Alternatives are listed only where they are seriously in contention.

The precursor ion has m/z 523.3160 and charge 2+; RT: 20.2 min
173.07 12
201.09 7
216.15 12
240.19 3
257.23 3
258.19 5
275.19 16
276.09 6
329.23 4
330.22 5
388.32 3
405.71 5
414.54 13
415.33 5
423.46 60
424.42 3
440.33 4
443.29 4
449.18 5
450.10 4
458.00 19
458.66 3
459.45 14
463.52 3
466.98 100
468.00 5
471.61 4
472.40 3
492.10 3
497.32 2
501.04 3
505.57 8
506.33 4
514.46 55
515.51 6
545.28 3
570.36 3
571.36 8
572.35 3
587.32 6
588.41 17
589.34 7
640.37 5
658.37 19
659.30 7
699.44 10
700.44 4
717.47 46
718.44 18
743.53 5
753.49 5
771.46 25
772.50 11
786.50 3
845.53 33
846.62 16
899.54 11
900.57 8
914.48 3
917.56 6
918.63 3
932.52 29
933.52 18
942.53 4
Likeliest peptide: LSKEEAIKK, 99%
Modified residues: none; Molecular formula: C46H84N12O15; Matched intensity: 81%; Observed mass: 1044.617 Da; Residues whose order the peaks leave open: none
Fragment matches:
| m/z | ion |
|---|---|
| 466.98 | y8 2+ |
| 423.46 | y7 2+ |
| 514.46 | prec-H2O 2+ |
| 717.47 | y6 |
| 845.53 | y7 |
| 932.52 | y8 |
| 771.46 | b7 |
| 458.00 | y8-H2O 2+ |
| 658.37 | b6 |
| 718.44 | y6 M+1 |
| 933.52 | y8 M+1 |
| 588.41 | y5 |
| 846.62 | y7 M+1 |
| 275.19 | y2 |
| 459.45 | y4 |
| 173.07 | a2 |
| 772.50 | b7 M+1 |
| 899.54 | b8 |
| 699.44 | y6-H2O |
| 571.36 | y5-NH3 |
| 900.57 | b8 M+1 |
| 659.30 | b6 M+1 |
| 201.09 | b2 |
| 589.34 | y5 M+1 |
| 587.32 | b5 |
| 753.49 | b7-H2O |
| 640.37 | b6-H2O |
| 258.19 | y2-NH3 |
| 440.33 | b4-H2O |
| 329.23 | b3 |
| 388.32 | y3 |
| 572.35 | y5-NH3 M+1 |
| 257.23 | y2-H2O |
| 914.48 | y8-H2O |

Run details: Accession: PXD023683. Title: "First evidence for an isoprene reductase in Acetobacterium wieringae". Conditions of this sample: organism: enrichment culture (Acetobacterium wieringae and Comamonas sp.); material: cells; medium: H2/bicarbonate minimal medium; treatment: no isoprene; time: 10 days. Peptides were generated by digestion with trypsin. Spectra from Orbitrap Fusion Lumos, fragmentation method HCD. Fragment m/z values are accurate only to about 0.5.